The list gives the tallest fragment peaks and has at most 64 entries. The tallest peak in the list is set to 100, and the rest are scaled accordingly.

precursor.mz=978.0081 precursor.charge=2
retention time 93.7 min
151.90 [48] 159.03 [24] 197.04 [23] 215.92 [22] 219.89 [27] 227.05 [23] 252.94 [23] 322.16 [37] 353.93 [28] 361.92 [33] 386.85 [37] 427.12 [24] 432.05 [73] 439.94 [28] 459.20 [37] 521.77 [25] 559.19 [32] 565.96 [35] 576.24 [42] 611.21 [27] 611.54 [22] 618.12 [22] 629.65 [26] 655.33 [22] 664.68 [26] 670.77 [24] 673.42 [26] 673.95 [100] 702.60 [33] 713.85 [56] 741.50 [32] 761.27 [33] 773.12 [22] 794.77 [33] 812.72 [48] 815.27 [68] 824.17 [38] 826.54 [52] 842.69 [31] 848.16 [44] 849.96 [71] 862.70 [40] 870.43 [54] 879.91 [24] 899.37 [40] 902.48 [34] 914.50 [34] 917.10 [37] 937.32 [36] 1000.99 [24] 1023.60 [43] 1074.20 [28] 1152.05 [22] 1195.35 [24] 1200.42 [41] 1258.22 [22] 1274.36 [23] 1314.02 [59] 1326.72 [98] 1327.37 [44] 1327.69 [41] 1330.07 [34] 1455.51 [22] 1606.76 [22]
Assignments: 432.05 = y3 +QER | 917.10 = y7 | 1326.72 = y11 | 159.03 = b2 +AS | 576.24 = b11^2 | 826.54 = b15^2 | 611.21 = b6-18 | 899.37 = y15^2 or y7-18
Top hit: ASELEVPKALIEQDQER (prob. 90%)
PTMs: none
Monoisotopic mass: 1954.0007 Da
Cleavages seen: 6 of 16
Protein match: Trigger factor (tig, Q0KBK5)
Observed mass: 1954.002 Da
Order taken from the database: A1-S2, E3-V6, P7-L10, E12-D14, E16-R17

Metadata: Sample: Cupriavidus necator H16. Experimental condition: strain: H16 (ATCC 17699); material: cell pellet; medium: defined minimal medium DSM 55 modified. Proteolytic enzyme: trypsin. Spectra from Orbitrap Fusion Lumos. Fragment masses are of low resolution, good to about 0.5 m/z.